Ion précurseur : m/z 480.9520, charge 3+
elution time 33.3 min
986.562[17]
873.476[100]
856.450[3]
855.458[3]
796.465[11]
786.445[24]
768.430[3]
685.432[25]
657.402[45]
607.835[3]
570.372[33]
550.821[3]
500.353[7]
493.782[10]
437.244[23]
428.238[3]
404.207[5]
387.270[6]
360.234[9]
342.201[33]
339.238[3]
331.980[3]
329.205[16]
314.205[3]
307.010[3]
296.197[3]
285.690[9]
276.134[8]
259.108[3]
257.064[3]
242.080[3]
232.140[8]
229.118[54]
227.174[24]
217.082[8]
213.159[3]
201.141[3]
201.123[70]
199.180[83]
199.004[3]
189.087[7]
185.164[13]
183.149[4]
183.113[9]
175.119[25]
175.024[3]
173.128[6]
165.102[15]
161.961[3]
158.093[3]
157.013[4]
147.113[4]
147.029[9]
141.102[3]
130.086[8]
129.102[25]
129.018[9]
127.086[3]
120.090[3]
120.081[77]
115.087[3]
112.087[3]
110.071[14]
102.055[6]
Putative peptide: ILDLISESPIKGR [confident, 99%]
Modified residues: none | Chemical formula: C64H113N17O20 | Theoretical neutral mass: 1439.8348 Da | Backbone bonds with an ion: 10 of 12 | Protein match: Heterogeneous nuclear ribonucleoprotein K (HNRNPK, P61978) | Measured neutral mass: 1439.834 Da
Peaks accounted for: 102.055 Imm-E, 112.087 Imm-R-NH3, 158.093 y1-NH3, 173.128 internal IS-CO, 175.119 y1, 183.113 internal IS-H2O, 189.087 internal SE-CO, 199.180 a2, 201.123 internal IS, 217.082 internal SE, 227.174 b2, 229.118 internal LD, 232.140 y2, 285.690 y5++, 314.205 a3, 329.205 y6++, 339.238 internal PIK, 342.201 b3, 360.234 y3, 428.238 y8-H2O++, 437.244 y8++, 493.782 y9++, 570.372 y5, 607.835 y11++, 657.402 y6, 768.430 y7-H2O, 786.445 y7, 856.450 y8-NH3, 873.476 y8, 986.562 y9

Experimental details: Species: Homo sapiens. The sample: material: lung tissue; clinical group: adjacent non-tumor lung; method: label-free LC-MS/MS, Q Exactive, basic reversed-phase fractionation; fraction: bRPLC fraction 01. Fragmentation used: HCD.